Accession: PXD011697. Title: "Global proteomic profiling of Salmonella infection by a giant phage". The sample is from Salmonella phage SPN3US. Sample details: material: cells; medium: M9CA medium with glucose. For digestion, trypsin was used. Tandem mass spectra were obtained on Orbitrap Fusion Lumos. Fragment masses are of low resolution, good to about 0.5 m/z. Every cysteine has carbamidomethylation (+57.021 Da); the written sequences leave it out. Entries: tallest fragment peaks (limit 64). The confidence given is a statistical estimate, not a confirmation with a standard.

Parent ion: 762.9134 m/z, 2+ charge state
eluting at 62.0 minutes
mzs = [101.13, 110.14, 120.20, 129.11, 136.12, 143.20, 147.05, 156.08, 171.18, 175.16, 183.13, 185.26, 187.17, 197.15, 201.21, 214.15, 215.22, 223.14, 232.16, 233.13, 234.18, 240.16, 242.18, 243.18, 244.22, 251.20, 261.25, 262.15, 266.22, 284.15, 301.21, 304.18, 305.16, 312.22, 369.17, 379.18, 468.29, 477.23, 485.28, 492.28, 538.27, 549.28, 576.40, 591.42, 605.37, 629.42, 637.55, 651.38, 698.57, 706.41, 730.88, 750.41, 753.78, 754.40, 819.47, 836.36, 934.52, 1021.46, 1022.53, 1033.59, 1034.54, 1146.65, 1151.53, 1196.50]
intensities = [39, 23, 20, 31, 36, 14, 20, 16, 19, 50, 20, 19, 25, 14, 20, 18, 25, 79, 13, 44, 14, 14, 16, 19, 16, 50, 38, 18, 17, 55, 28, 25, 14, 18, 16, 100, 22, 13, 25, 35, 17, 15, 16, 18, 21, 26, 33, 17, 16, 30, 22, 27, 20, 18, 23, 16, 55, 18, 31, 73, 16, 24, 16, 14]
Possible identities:
#1 SYQIVDITHAIHK (confidence 0.99)
Mods: none; Elemental formula: C69H109N19O20; Calculated monoisotopic mass: 1523.8096 Da; Precursor error: +1.7 ppm; Explained intensity: 47%; Bonds covered: 9 of 12; Precursor neutral mass: 1523.812 Da; Order not shown by the fragments: S1-Y2, D6-I7, A10-I11
Ion assignments: 110.14 is immonium H, 129.11 is y1-H2O, 136.12 is immonium Y, 147.05 is y1, 223.14 is a2, 233.13 is b2-H2O, 251.20 is b2, 266.22 is y2-H2O, 284.15 is y2, 379.18 is b3, 468.29 is y4, 492.28 is b4, 591.42 is b5, 605.37 is y5, 706.41 is y6, 753.78 is parent-H2O++, 819.47 is y7 or b7, 934.52 is y8, 1033.59 is y9, 1034.54 is y9 iso1, 1146.65 is y10